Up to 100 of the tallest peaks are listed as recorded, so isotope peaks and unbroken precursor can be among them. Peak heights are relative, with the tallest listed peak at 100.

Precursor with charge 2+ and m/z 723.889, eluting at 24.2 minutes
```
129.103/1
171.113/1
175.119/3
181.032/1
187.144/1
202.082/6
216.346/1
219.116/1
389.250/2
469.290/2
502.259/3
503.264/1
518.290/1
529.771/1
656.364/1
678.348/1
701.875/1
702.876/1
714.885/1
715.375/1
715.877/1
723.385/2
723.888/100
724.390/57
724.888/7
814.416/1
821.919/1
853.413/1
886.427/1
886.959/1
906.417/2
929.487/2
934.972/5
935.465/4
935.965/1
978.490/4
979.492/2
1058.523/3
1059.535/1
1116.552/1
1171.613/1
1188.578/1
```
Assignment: VAAARPYAEEITR (confidence 0.99)
Chemical formula: C63H103N19O20 | Explained intensity: 84% | Cleavages seen: 6 of 12 | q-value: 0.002 | Protein: ATP synthase gamma chain (atpG, Q0RDB3) | Taxon: Frankia alni | Measured neutral mass: 1445.763 Da | Residues whose order the peaks leave open: V1-A2, A3-R5, P6-E9
Peak annotations: b2 (171.11); y1 (175.12); y3 (389.25); b5 (469.29); y4 (518.29); b10^2 (529.77); prec-18^2 (714.89); prec-17^2 (715.38); prec-17^2 M+1 (715.88); prec^2 (723.89); prec^2 M+1 (724.39); prec^2 M+2 (724.89); b9 (929.49); y8 (978.49); y8 M+1 (979.49); b10 (1058.52); b10 M+1 (1059.54); b11 (1171.61)

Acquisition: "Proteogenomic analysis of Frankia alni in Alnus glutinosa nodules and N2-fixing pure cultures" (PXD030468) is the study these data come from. Biological source: Frankia alni. Conditions of this sample: strain: ACN14a. Proteolytic enzyme: trypsin. Measured on Q Exactive HF.